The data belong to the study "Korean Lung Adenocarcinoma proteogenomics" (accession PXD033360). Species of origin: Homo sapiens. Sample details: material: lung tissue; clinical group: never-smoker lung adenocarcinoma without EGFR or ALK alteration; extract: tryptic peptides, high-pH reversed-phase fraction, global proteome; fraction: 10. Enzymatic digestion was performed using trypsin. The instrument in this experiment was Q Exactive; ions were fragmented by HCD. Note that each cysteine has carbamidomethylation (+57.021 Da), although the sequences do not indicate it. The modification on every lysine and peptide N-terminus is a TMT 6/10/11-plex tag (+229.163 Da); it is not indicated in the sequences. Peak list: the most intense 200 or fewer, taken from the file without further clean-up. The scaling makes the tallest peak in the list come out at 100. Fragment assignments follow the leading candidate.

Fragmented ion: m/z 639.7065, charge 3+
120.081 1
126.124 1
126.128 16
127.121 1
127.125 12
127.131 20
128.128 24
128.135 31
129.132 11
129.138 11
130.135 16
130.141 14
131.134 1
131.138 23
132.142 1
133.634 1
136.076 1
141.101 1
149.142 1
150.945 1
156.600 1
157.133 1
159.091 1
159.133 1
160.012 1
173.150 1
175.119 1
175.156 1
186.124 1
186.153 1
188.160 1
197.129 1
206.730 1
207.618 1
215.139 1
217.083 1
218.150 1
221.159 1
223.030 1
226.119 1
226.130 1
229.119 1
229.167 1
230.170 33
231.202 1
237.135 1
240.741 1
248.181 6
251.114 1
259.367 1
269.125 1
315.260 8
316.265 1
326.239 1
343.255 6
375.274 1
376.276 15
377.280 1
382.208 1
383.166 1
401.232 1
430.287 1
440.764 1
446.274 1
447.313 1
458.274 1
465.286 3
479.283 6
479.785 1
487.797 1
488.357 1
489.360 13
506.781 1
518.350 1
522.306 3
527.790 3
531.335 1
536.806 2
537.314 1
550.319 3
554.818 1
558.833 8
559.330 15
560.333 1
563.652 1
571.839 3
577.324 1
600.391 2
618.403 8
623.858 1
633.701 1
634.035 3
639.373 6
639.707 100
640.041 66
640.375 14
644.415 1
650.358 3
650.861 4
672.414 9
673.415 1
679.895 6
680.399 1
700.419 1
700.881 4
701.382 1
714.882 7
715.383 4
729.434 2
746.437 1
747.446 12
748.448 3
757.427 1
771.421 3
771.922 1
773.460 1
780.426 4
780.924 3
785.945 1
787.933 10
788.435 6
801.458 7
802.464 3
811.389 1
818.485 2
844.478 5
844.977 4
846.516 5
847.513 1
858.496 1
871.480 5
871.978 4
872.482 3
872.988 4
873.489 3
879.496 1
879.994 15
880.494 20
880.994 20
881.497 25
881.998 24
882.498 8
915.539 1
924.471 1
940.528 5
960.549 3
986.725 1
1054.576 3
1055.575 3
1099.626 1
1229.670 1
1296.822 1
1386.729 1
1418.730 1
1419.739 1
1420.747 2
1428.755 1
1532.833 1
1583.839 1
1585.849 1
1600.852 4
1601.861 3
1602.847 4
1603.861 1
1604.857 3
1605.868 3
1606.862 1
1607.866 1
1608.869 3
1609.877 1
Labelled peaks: 376.276 [y1] | 489.360 [y2] | 618.403 [y3] | 747.446 [y4] | 846.516 [y5] | 960.549 [y6] | 558.833 [y7^2] | 679.895 [y9^2] | 787.933 [y11^2] | 343.255 [b1] | 430.287 [b2] | 559.330 [b3] | 672.414 [b4] | 801.458 [b5] | 479.283 [b6^2] | 650.358 [b9^2] | 1428.755 [b10] | 714.882 [b10^2] | 771.421 [b11^2] | 600.391 [y3-H2O] | 729.434 [y4-H2O] | 1099.626 [y7-NH3] | 550.319 [y7-NH3^2] | 940.528 [b6-NH3] | 1054.576 [b7-NH3] | 527.790 [b7-NH3^2] | 577.324 [b8-NH3^2] | 315.260 [a1] | 531.335 [a3] | 644.415 [a4] | 773.460 [a5] | 633.701 [parent-H2O^3] | 634.035 [parent-NH3^3] | 639.707 [parent^3] | 217.083 [SE internal] | 229.119 [VE internal] | 230.170 [intact tag] | 126.124 [reporter] | 126.128 [reporter] | 127.121 [reporter] | 127.125 [reporter] | 127.131 [reporter] | 128.128 [reporter] | 128.135 [reporter] | 129.132 [reporter] | 129.138 [reporter] | 130.135 [reporter] | 130.141 [reporter] | 131.134 [reporter] | 131.138 [reporter] | 132.142 [reporter+i] | 316.265 [a1+i] | 377.280 [y1+i] | 479.785 [b6^2+i] | 560.333 [b3+i] | 640.041 [parent^3+i] | 640.375 [parent^3+2i] | 650.861 [b9^2+i] | 673.415 [b4+i] | 680.399 [y9^2+i] | 715.383 [b10^2+i] | 748.448 [y4+i] | 771.922 [b11^2+i] | 788.435 [y11^2+i] | 802.464 [b5+i] | 847.513 [y5+i] | 1055.575 [b7-NH3+i]
Match: ISELERNVEELK 0.99
Modifications: only the fixed ones
Calculated monoisotopic mass: 1916.0984 Da
Intensity explained: 70%
Backbone bonds with an ion: 11 of 11
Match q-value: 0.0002